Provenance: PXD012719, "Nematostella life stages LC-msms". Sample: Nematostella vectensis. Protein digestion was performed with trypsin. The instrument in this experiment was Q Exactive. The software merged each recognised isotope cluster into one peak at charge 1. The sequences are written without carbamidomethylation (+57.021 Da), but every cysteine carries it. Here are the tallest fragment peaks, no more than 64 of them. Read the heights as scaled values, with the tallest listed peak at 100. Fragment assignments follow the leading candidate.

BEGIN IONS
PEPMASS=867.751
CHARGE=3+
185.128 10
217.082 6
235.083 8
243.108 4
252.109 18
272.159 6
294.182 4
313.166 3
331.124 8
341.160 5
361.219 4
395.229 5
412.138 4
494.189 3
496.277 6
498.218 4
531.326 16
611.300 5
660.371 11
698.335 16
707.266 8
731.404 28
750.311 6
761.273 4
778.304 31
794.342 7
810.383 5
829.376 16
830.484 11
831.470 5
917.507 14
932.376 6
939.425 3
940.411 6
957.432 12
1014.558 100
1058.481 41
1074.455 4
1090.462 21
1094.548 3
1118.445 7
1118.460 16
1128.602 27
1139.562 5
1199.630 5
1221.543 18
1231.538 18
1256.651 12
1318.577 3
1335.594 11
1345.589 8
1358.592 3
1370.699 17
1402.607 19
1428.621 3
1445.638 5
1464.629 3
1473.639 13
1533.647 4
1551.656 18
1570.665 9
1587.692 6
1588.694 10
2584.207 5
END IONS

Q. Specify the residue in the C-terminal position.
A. R = arginine.

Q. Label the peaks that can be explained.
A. 361.219 [y3], 531.326 [y5], 660.371 [y6], 731.404 [y7], 830.484 [y8], 917.507 [y9], 1014.558 [y10], 1128.602 [y11], 1199.630 [y12], 1256.651 [y13], 1370.699 [y14], 252.109 [b2], 412.138 [b3], 235.083 [b4^2+], 707.266 [b6], 778.304 [b7], 932.376 [b9], 1118.460 [b10], 1231.538 [b11], 1345.589 [b12], 1402.607 [b13], 1473.639 [b14], 1587.692 [b15], 794.342 [b15^2+], 761.273 [b7-NH3], 1570.665 [b15-NH3], 750.311 [a7], 1090.462 [a10], 243.108 [internal NGA], 341.160 [internal PGW], 1588.694 [b15 iso1]

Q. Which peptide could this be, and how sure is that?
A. NHCGTHAPGWLNGANPSVAEGIVSR, secure, 99%

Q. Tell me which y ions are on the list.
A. y3, y5, y6, y7, y8, y9, y10, y11, y12, y13 and y14.

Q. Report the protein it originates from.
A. UMOD/GP2/OIT3-like D8C domain-containing protein (NEMVEDRAFT_v1g242253, A7S1S9), residues 74 to 98.

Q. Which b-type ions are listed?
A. b2, b3, b4, b6, b7, b9, b10, b11, b12, b13, b14 and b15.